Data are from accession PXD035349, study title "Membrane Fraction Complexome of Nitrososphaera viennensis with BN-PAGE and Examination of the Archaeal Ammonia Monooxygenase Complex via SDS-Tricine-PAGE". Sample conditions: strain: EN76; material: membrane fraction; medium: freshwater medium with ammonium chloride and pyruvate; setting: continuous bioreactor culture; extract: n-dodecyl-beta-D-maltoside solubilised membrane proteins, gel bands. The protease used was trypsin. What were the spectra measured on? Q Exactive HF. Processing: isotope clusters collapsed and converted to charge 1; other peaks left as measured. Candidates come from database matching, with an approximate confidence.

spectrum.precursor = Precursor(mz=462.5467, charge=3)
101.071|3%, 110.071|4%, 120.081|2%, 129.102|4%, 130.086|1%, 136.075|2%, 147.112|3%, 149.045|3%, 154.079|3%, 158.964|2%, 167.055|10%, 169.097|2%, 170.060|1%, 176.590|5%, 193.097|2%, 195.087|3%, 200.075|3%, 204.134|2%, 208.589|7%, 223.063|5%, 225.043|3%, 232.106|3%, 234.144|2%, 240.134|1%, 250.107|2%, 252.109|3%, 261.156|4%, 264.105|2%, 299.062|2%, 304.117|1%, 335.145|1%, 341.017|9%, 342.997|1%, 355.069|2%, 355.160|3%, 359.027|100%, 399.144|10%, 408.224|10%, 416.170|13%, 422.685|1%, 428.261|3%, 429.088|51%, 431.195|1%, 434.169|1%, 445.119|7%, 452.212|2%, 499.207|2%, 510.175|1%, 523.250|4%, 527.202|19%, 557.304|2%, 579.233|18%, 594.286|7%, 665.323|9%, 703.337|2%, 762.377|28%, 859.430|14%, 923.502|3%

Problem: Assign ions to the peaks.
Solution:
| m/z | ion |
|---|---|
| 147.112 | y1 +K |
| 204.134 | y2 +G |
| 261.156 | y3 +G |
| 408.224 | y4 +F |
| 523.250 | y5 +D |
| 594.286 | y6 +A |
| 665.323 | y7 +A |
| 762.377 | y8 +P |
| 859.430 | y9 +P |
| 195.087 | b2 +HG |
| 252.109 | b3 +G |
| 399.144 | b4 +M[Oxidation] |
| 200.075 | b4(2+) |
| 527.202 | b5 +Q |
| 264.105 | b5(2+) |
| 129.102 | y1-18 |
| 130.086 | y1-17 |
| 335.145 | b4-64 |
| 510.175 | b5-17 |
| 304.117 | b6-17(2+) |
| 499.207 | a5 |
| 240.134 | internal PAA |
| 355.160 | internal PAAD |
| 452.212 | internal PPAAD |
| 101.071 | immonium Q |
| 110.071 | immonium H |
| 120.081 | immonium F |

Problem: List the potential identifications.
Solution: HGGM[Oxidation]QPPAADFGGK (prob. 0.99)

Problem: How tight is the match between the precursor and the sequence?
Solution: Referenced to the computed m/z of 462.5471, the error is -0.8 ppm.

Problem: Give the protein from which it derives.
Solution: Uncharacterized protein (NVIE_028080, A0A060HKP0), residues 30 to 43.

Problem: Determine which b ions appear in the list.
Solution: b2, b3, b4 and b5.

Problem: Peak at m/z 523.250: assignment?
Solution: m/z 523.250 is due to y5, that is, the last 5 residues (DFGGK), charge 1+.